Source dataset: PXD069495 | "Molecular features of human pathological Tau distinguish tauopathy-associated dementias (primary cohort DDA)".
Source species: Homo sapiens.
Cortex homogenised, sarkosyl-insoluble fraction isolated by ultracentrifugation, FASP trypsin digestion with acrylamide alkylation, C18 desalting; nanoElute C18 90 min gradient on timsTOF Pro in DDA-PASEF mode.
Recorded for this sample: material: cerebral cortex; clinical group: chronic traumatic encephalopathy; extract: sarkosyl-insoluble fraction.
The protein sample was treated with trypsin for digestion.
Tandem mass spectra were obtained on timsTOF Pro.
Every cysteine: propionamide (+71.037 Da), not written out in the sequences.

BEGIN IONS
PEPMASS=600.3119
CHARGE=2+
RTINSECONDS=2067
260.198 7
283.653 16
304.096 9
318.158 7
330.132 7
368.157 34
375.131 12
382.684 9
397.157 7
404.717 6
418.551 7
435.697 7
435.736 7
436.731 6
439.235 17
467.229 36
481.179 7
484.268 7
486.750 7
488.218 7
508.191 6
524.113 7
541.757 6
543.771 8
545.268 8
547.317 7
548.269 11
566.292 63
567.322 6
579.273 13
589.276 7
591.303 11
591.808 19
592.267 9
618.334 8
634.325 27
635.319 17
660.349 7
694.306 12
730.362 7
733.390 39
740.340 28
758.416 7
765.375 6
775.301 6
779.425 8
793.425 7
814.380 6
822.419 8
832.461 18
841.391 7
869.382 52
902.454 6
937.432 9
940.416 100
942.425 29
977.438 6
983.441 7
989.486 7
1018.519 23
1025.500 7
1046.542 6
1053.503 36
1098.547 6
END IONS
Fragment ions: {"940.416": "b_9", "566.292": "b_6", "869.382": "b_8", "733.390": "y_6", "1053.503": "b_10", "467.229": "b_5", "368.157": "b_4", "740.340": "b_7", "634.325": "y_5", "832.461": "y_7", "375.131": "internal-CEA", "591.303": "precursor-18^2", "304.096": "internal-CE", "488.218": "internal-CEAI", "841.391": "a_8", "260.198": "y_2"}
Candidate peptides:
* QAGE(-18.01)VVCEAIK (30%)
* something unlisted (70%)